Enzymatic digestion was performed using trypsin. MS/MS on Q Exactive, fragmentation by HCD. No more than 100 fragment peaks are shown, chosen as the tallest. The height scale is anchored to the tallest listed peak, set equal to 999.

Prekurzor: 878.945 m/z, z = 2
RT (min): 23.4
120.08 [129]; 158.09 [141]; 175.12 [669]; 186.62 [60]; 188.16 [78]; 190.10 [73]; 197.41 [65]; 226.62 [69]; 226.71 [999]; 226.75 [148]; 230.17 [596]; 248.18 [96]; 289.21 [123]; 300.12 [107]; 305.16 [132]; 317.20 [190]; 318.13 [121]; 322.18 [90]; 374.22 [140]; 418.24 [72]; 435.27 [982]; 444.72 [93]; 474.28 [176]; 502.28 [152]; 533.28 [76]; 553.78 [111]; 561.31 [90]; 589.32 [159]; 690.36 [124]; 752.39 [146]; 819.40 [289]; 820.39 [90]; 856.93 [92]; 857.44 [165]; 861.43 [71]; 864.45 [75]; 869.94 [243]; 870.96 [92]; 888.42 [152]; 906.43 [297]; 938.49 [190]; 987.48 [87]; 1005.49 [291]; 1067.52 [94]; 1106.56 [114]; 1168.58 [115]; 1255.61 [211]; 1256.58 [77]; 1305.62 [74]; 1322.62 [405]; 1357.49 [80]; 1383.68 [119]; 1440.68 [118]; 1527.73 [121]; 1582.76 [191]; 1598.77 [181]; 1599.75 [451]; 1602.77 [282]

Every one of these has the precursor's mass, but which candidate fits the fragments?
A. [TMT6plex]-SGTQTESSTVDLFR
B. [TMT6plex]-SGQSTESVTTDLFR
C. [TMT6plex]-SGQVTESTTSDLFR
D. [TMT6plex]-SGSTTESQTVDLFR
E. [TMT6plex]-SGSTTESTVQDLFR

B. Matched b and y ions per candidate: 9 for A, 21 for B, 11 for C, 9 for D and 9 for E.

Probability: 0.99
Interpreted peaks: 435.27: y3, 175.12: y1, 230.17: whole tag, 1322.62: b11, 906.43: b7, 1005.49: b8, 819.40: b6, 869.94: parent-H2O++, 1255.61: y11, 1582.76: b13, 317.20: b1, 938.49: y8, 474.28: a3, 589.32: b4, 888.42: b7-H2O, 502.28: b3, 752.39: y6, 158.09: y1-NH3, 374.22: b2, 305.16: y2-NH3, 120.08: imm(F), 690.36: b5, 289.21: a1, 318.13: int. STE, 1383.68: y12, 1440.68: y13, 1168.58: y10, 1106.56: b9, 300.12: int. STE-H2O, 1067.52: y9, 322.18: y2, 561.31: a4, 820.39: b6 13C, 987.48: b8-H2O, 533.28: y4-NH3, 1305.62: b11-NH3, 418.24: y3-NH3